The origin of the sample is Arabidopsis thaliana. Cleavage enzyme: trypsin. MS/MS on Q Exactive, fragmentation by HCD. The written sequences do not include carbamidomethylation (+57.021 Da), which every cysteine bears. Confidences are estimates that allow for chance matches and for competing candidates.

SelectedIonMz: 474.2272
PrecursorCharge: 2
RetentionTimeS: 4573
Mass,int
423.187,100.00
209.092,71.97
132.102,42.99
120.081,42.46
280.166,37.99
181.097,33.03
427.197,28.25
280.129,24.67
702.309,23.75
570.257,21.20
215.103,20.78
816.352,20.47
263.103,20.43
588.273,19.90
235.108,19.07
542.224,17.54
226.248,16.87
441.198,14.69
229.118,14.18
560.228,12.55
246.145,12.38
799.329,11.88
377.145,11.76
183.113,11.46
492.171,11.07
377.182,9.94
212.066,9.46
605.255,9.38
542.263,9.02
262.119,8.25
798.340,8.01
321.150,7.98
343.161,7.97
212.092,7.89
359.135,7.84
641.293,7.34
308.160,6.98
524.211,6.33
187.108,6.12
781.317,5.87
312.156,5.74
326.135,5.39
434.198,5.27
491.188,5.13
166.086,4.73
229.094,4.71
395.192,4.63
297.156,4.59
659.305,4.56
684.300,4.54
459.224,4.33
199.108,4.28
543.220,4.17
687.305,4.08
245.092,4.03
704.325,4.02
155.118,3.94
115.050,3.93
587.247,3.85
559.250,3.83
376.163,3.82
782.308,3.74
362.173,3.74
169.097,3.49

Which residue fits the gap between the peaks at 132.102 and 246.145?
The distance between the peaks is 114.043, which fits the residue mass of asparagine (N), 114.043.

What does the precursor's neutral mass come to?
946.440 Da [(m/z − 1.00728) × 2].

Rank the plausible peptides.
EPVDFNNL (very strong)

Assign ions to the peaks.
423.187 b4-H2O, 209.092 b2-H2O, 132.102 y1, 120.081 immonium F, 702.309 b6, 570.257 b5-H2O, 215.103 internal VD, 816.352 b7, 263.103 internal DF, 235.108 internal DF-CO, 441.198 b4, 229.118 y2-NH3, 246.145 y2, 799.329 b7-NH3, 377.145 internal DFN, 605.255 y5-NH3, 262.119 internal FN, 798.340 b7-H2O, 343.161 y3-NH3, 308.160 b3-H2O, 187.108 internal VD-CO, 312.156 internal PVD, 491.188 internal DFNN, 229.094 internal NN, 684.300 b6-H2O, 459.224 internal PVDF, 199.108 a2, 687.305 internal PVDFNN, 704.325 y6-NH3, 376.163 internal FNN, 362.173 internal VDF

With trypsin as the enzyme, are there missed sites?
There are none.